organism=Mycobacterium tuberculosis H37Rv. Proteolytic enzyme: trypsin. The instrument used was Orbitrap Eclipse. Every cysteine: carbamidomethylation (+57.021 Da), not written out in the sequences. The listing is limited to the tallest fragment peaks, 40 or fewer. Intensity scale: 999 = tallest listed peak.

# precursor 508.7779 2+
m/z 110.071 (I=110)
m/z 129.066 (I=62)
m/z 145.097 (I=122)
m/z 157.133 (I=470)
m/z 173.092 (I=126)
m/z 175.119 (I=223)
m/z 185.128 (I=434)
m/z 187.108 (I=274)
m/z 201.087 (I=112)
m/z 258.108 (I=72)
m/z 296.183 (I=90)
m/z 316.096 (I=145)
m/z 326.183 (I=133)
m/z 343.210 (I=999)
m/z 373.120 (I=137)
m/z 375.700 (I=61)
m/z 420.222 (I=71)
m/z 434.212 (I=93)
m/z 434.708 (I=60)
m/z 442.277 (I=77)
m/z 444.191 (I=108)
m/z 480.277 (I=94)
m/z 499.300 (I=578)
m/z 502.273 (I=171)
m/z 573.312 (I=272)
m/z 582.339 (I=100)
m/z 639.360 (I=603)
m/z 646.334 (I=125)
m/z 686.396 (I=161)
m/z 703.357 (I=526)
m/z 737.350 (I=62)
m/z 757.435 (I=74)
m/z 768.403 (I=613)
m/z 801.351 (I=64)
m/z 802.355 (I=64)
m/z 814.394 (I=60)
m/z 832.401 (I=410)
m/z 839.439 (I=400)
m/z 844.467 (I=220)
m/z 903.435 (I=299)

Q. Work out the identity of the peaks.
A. 175.119 y1, 502.273 y5, 573.312 y6, 686.396 y7, 757.435 y8, 844.467 y9, 173.092 b2, 145.097 a2

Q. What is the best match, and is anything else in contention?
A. TASALAAQAGR
Assignment confidence: 99%
Apparently also in the isolation window: IAEGM(ox)GVPAR (2+, m/z 508.76): 185.128 b2, 343.210 y3, 442.277 y4, 499.300 y5, 646.334 y6, 703.357 y7, 832.401 y8, 903.435 y9